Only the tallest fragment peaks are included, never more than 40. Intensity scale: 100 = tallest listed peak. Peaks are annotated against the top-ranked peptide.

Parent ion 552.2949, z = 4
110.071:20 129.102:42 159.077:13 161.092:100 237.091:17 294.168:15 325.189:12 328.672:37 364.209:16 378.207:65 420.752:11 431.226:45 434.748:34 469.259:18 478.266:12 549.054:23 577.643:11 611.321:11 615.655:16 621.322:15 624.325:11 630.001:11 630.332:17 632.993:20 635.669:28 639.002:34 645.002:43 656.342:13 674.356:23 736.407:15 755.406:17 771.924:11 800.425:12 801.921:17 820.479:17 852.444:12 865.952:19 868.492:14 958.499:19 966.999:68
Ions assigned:
161.092  y2 +AA
820.479  b6
736.407  b12^2+
801.921  b13^2+ +M
852.444  b14^2+ +T
621.322  b16^3+ +TG
966.999  b17^2+ +A
645.002  b17^3+
110.071  imm(H)
Best candidate: RLKMYKHSNNKAMTTGAIAA
Reliability: highly likely, 90%
Mods: none
Formula: C94H160N30O27S2
Precursor error: -0.3 ppm
Matched intensity: 32%
Bonds covered: 7 of 19
Measured neutral mass: 2205.150 Da
Residues whose order the peaks leave open: R1-K6, H7-A12, T15-G16

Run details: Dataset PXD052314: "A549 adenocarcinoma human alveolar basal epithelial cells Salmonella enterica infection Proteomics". Species listed for the study: Escherichia coli and Homo sapiens. Experimental condition: strain: A549; material: cells. The peptides under study were measured in the absence of a protease digestion step. Acquisition: HCD on Orbitrap Exploris 480.